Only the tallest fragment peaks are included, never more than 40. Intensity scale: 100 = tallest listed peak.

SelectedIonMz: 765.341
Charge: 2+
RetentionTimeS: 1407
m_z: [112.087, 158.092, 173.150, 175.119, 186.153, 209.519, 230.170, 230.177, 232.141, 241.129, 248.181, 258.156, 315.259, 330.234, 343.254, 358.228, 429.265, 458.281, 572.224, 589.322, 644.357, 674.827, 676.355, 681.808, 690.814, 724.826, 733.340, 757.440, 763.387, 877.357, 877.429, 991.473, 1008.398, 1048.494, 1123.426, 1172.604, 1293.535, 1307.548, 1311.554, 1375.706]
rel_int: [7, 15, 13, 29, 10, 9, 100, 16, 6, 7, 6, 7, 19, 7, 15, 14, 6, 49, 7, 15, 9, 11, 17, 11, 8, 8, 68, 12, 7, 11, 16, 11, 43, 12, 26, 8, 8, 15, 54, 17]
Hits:
1. [+229.1629]-IDMSSNNGC[+57.0215]M[+15.9949]R (0.99)
Modified residues: a TMT 6/10/11-plex tag on the N-terminus, carbamidomethylation on C9 and oxidation on M10
Theoretical neutral mass: 1528.6635 Da
Intensity explained: 64%
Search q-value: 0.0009
From protein: Bifunctional glutamate/proline--tRNA ligase (EPRS1, P07814)
Annotation: 112.09 [imm R-NH3], 158.09 [y_1-NH3], 175.12 [y_1], 230.17 [cleaved tag], 258.16 [y_2-CH4SO], 315.26 [a_1], 343.25 [b_1], 458.28 [b_2], 589.32 [b_3], 676.36 [b_4], 733.34 [prec-CH4SO^2], 763.39 [b_5], 877.36 [y_8-CH4SO], 877.43 [b_6], 991.47 [b_7], 1008.40 [y_9-CH4SO], 1048.49 [b_8], 1123.43 [y_10-CH4SO]

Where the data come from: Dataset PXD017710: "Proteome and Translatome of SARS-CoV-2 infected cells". Sample: Homo sapiens. Sample conditions: run type: fraction series; material: cells; fraction: 4. The peptides result from digestion with trypsin. The measurements used Q Exactive HF as the mass spectrometer and HCD for fragmentation.